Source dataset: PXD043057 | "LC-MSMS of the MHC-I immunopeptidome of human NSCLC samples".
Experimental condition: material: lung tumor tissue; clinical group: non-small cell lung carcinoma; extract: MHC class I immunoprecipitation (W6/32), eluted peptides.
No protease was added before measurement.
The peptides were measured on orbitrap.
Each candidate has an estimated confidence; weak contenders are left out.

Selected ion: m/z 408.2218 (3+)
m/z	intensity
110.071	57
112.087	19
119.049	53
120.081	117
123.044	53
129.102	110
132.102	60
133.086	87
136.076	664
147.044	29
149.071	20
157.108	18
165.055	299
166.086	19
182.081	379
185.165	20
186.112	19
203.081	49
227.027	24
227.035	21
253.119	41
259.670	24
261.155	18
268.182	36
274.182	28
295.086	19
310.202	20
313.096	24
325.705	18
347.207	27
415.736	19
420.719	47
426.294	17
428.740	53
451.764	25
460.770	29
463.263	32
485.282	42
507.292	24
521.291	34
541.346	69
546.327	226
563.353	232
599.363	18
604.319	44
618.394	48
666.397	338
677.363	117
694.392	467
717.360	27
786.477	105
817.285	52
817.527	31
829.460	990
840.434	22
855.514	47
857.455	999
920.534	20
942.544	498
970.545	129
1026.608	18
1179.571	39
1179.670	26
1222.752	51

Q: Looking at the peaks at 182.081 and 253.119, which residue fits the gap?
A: They sit 71.038 apart, and that matches alanine (A) (residue mass 71.037).

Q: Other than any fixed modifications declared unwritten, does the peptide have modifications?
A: None to report.

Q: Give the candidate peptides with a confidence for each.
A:
1. RRLHMYIAY (99%)

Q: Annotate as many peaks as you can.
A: {"y1": 182.081, "y2": 253.119, "b2++": 157.108, "b3": 426.294, "b4": 563.353, "b5": 694.392, "b6": 857.455, "b7": 970.545, "b8++": 521.291, "b4-NH3": 546.327, "b5-NH3": 677.363, "b6-NH3": 840.434, "b6-NH3++": 420.719, "a5": 666.397, "a6": 829.460, "a7": 942.544, "immonium H": 110.071, "immonium R-NH3": 112.087, "immonium Y": 136.076}